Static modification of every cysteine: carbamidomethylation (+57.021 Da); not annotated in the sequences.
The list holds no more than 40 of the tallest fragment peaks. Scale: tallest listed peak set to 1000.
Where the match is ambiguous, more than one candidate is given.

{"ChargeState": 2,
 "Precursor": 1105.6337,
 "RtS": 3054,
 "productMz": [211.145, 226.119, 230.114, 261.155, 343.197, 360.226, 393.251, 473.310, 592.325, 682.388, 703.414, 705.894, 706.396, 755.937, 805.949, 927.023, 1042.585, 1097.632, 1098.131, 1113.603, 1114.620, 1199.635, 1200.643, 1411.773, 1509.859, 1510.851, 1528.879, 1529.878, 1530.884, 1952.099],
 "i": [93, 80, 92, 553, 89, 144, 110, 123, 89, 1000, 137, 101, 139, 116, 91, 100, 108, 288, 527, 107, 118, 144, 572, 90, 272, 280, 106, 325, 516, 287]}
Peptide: RPLISDPVYASPLVTQLVNK
Confidence: 90%
Mods: none; Chemical formula: C101H168N26O29; Precursor error: +2.6 ppm; Bonds covered: 5 of 19; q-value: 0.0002; Protein match: Small ribosomal subunit protein uS7 (rpsG, A0A9R0U656); Position in protein: 10-29; Organism: Amycolatopsis mediterranei; Measured neutral mass: 2209.253 Da
Ion assignments: 682.388 -> b6 | 261.155 -> y2 | 1510.851 -> y14-H2O | 360.226 -> y3 | 1199.635 -> b11 | 473.310 -> y4 | 755.937 -> y14-H2O 2+ | 1528.879 -> y14 | 343.197 -> y3-NH3

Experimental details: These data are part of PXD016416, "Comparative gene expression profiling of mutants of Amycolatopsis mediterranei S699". This sample is of Amycolatopsis mediterranei S699 origin. The sample: material: cells. The proteins were cleaved with trypsin. These spectra were measured on Q Exactive.